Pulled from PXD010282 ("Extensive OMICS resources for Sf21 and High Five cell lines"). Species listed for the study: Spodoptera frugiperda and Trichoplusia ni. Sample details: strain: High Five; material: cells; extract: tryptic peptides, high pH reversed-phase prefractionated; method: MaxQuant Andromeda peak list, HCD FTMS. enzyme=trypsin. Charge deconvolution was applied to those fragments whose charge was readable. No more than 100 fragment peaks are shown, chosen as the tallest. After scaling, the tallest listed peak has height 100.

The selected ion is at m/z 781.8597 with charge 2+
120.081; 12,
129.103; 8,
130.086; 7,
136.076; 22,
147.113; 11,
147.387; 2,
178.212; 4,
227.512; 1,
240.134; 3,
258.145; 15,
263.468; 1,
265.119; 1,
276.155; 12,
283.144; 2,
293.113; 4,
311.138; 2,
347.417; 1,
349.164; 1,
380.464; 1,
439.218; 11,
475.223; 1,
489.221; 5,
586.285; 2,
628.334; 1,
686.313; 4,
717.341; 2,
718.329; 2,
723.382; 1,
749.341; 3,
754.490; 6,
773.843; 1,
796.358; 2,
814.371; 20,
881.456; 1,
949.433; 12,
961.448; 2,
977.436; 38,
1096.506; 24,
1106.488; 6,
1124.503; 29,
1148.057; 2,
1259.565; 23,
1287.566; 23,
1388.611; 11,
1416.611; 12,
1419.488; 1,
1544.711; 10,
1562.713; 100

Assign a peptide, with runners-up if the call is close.
#1 EAAREEQYFYEK	99%

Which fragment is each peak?
147.11 y1, 276.16 y2, 439.22 y3, 586.29 y4, 717.34 y11(2+), 686.31 b6, 814.37 b7, 977.44 b8, 489.22 b8(2+), 1124.50 b9, 1287.57 b10, 1416.61 b11, 129.10 y1-18, 130.09 y1-17, 258.15 y2-18, 796.36 b7-18, 1106.49 b9-18, 949.43 a8, 1096.51 a9, 1259.57 a10, 1388.61 a11, 1562.71 prec, 265.12 int(YE-28), 283.14 int(YF-28), 293.11 int(YE), 311.14 int(YF), 120.08 F immonium, 136.08 Y immonium

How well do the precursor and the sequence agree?
m/z (calc) = 781.8597; error = 0.0 ppm.

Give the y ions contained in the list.
y1, y2, y3, y4 and y11.